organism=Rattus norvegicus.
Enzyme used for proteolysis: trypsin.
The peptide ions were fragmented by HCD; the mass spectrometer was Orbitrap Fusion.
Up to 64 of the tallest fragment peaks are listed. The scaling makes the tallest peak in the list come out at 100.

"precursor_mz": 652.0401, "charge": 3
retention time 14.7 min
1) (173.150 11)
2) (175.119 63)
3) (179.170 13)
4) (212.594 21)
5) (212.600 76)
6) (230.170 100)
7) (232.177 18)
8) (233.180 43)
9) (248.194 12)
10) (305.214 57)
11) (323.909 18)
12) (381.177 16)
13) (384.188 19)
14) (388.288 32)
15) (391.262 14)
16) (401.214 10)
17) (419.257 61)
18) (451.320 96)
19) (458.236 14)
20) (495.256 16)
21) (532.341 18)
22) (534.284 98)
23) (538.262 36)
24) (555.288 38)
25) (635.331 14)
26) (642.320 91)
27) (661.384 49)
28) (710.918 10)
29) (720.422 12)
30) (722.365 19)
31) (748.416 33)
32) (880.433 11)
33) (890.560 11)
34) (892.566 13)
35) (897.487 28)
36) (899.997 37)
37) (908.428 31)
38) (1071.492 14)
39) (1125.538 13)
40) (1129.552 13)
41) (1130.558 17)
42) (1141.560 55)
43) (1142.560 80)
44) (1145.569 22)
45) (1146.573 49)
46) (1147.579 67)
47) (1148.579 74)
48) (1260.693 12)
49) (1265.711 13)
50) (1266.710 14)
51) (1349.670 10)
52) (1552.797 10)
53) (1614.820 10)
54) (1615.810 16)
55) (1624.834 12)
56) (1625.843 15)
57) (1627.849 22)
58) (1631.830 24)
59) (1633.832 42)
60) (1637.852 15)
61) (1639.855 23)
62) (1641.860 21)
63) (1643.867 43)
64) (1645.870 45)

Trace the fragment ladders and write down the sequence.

The neutral mass of the precursor (m/z 652.0401, 3+) is 1953.098 Da.

b series from the N-terminal end, starting value H+ (1.007):
b1 419.257: +418.250 = N with the terminal +304.21
b2 534.284: +115.027 = D
b3 635.331: +101.047 = T
b4 722.365: +87.034 = S
b? 908.428: +186.063 = perhaps W, or A + D, or E + G (order unknown)
b? 1071.492: +163.064 = Y
From the last b ion up to MH+ less water: 864.60 = possibly K(+304.21) + K(+304.21)

These singly charged ions give only part of the sequence: (+304.21)-NDTS(186.063 Da)Y(864.60 Da).

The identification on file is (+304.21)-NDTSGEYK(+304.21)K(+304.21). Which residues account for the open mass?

GE weighs 186.064, for the gap of 186.063.
K(+304.21)K(+304.21) weighs 864.604, for the gap of 864.60.
The peptide's calculated mass is 1953.099 Da.

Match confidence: 99%
Explained peaks: 534.284 b2 | 451.320 y1 | 419.257 b1 | 305.214 tag ion | 908.428 b6 | 722.365 b4 | 391.262 a1 | 1071.492 b7 | 635.331 b3 | 880.433 a6 | 710.918 y7^2+